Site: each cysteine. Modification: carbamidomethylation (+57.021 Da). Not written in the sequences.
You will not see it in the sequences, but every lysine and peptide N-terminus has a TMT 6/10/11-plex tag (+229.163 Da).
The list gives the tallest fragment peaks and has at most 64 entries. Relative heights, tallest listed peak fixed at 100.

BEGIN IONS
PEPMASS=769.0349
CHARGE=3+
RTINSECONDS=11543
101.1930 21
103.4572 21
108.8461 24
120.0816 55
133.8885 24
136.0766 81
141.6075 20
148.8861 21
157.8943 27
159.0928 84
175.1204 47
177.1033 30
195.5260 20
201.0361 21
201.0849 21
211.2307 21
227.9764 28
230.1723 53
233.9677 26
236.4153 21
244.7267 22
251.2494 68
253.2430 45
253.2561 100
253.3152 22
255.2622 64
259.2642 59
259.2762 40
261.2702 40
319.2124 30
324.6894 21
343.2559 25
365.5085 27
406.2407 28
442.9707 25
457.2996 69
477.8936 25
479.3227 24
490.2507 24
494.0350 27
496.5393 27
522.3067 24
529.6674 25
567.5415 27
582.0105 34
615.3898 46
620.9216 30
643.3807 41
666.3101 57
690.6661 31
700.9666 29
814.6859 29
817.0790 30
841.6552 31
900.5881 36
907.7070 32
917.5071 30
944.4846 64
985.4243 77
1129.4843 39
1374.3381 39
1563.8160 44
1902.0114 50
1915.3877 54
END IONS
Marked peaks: 175.1204 (y1); 666.3101 (y5); 985.4243 (y8); 343.2559 (b1); 457.2996 (b2); 643.3807 (b3); 944.4846 (b5); 615.3898 (a3); 120.0816 (imm F); 136.0766 (imm Y); 159.0928 (imm W); 230.1723 (intact tag)
Candidate sequences:
- INWWDNVYGFDMSCIR, 90%
Modifications: only the fixed ones
Calculated monoisotopic mass: 2304.0659 Da
Precursor mass error: +7.4 ppm
Intensity explained: 29%
Bond coverage: 7 of 15

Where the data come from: Sample species: Mytilus galloprovincialis. The proteins underwent trypsin digestion. Data were collected on LTQ Orbitrap Elite.